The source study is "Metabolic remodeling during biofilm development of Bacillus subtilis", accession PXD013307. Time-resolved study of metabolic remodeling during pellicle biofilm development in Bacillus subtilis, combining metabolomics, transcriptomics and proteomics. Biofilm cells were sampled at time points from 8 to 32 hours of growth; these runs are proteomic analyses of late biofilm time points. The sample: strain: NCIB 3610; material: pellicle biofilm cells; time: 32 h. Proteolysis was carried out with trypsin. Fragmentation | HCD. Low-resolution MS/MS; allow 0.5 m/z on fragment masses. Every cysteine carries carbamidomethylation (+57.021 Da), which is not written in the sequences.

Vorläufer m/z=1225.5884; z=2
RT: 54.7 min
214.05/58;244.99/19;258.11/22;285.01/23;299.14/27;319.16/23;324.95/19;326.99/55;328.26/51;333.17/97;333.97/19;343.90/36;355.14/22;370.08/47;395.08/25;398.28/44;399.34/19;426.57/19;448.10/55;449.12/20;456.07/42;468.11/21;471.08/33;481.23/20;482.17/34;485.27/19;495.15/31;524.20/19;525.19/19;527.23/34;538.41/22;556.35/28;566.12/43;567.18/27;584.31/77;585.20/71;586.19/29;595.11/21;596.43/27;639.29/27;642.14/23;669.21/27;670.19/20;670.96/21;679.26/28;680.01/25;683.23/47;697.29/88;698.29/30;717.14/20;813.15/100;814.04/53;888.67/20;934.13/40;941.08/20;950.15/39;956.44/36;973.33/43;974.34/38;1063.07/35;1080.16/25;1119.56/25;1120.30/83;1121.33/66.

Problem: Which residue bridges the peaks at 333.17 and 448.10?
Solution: That is a gap of 114.93, so it matches aspartate (D) (residue mass 115.03).

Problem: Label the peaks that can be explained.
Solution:
y2+ +WK: 333.17
y3+ +D: 448.10
y7+: 973.33
y8+ +F: 1120.30
y15++: 934.13
b3+ +GGV: 214.05
b4+ +L: 326.99
b5+ +A: 398.28
b6+ +E: 527.23
b7+ +G: 584.31
b8+ +I: 697.29
b8-H2O+: 679.26
a4+: 299.14
y3+ iso1: 449.12
b8+ iso1: 698.29
y8+ iso1: 1121.33

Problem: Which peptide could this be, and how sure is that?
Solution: GGVLAEGIVSGQYVFCPMHDWK (confident)

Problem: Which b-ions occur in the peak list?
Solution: b3, b4, b5, b6, b7 and b8.